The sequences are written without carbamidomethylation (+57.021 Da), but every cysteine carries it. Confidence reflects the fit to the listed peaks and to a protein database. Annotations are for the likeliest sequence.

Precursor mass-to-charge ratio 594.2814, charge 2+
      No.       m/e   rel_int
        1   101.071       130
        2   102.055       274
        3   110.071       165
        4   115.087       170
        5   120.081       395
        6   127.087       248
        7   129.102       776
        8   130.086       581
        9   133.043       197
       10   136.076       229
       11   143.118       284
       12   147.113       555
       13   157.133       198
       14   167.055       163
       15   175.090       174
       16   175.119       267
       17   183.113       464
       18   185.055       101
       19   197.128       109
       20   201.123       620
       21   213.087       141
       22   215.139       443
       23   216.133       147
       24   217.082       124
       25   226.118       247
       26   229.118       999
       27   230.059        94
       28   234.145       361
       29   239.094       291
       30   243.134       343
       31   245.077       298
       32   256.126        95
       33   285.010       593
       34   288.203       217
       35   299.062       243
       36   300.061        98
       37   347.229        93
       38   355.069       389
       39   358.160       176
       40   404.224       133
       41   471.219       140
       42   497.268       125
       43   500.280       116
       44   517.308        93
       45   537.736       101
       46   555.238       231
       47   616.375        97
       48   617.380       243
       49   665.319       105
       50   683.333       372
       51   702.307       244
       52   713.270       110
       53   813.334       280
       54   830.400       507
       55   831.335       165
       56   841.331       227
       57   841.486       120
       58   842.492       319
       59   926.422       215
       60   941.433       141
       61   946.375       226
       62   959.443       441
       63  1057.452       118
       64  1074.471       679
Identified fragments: y1 +K 147.11, y2 +S 234.15, y3 +L 347.23, y6 +GE(+21.98)Q 683.33, y7 +F 830.40, y8 +E 959.44, y9 +D 1074.47, y9^2 537.74, b2 +LD 229.12, b3 +E 358.16, b6 +FGE(+21.98) 713.27, b7 +Q 841.33, y1-18 129.10, y1-17 130.09, y2-18 216.13, y6-18 665.32, y8-18 941.43, y8-18^2 471.22, y9-17 1057.45, a2 201.12, a7 813.33, int DE-28 217.08, int DE 245.08, immonium Q 101.07, immonium E 102.06, immonium F 120.08
Candidates:
1) LDEFGEQLSK with a sodium ion in place of a proton (+21.982 Da) (unlocalised) (fairly high)

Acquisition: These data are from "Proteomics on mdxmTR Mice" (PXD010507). The sample analysed here came from Mus musculus. Enzyme: trypsin. Data acquired on Q Exactive.